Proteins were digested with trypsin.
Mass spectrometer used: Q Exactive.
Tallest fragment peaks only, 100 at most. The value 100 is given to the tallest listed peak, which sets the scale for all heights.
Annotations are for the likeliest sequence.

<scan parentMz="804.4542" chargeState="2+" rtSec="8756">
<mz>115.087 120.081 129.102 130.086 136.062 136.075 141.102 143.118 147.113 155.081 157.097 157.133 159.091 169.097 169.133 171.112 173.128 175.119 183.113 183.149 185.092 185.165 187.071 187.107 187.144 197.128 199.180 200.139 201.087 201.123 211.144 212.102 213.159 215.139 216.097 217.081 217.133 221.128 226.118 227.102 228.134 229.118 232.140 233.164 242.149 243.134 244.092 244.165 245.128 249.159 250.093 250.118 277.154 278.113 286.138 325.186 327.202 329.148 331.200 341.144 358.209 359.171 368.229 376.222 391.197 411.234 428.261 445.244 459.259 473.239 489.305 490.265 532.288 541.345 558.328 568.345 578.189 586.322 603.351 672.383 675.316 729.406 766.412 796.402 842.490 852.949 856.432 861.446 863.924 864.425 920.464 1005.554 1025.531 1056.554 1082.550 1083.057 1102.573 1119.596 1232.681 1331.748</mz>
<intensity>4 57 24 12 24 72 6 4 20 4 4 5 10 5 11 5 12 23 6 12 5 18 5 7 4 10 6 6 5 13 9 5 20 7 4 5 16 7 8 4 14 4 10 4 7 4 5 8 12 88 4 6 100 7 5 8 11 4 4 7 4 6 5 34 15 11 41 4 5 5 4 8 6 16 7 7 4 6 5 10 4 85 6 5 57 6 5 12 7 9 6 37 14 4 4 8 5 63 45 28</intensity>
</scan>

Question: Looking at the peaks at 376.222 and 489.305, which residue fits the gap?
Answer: The match is leucine or isoleucine (L/I): gap 113.083, residue mass 113.084.

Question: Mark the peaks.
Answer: y1 (175.119); y2 (232.140); y4 (428.261); y5 (541.345); y6 (672.383); y7 (729.406); y8 (842.490); y9 (1005.554); y10 (1119.596); y11 (1232.681); y12 (1331.748); b2 (277.154); b3 (376.222); b4 (489.305); b5 (603.351); b6 (766.412); y4-NH3 (411.234); y10-NH3 (1102.573); b3-H2O (358.209); b5-NH3 (586.322); a2 (249.159); int(VG-CO) (129.102); int(LG-CO) (143.118); int(VG) (157.097); int(PV-CO) (169.133); int(LG) (171.112); int(LP-CO) (183.149); int(IV-CO) (185.165); int(PV) (197.128); int(LN-CO) (200.139); int(LP) (211.144); int(IV) (213.159); int(LN) (228.134); int(NY-CO) (250.118); int(NY) (278.113); int(VLN) (327.202); int(LNY) (391.197); int(VLNY) (490.265); imm. Y (136.075)

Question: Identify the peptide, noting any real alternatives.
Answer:
#1 YIVLNYLGMLPVGR (0.99)

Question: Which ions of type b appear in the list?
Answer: b2, b3, b4, b5 and b6.

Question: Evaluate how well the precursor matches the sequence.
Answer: A theoretical m/z of 804.4525 puts the error at +2.1 ppm.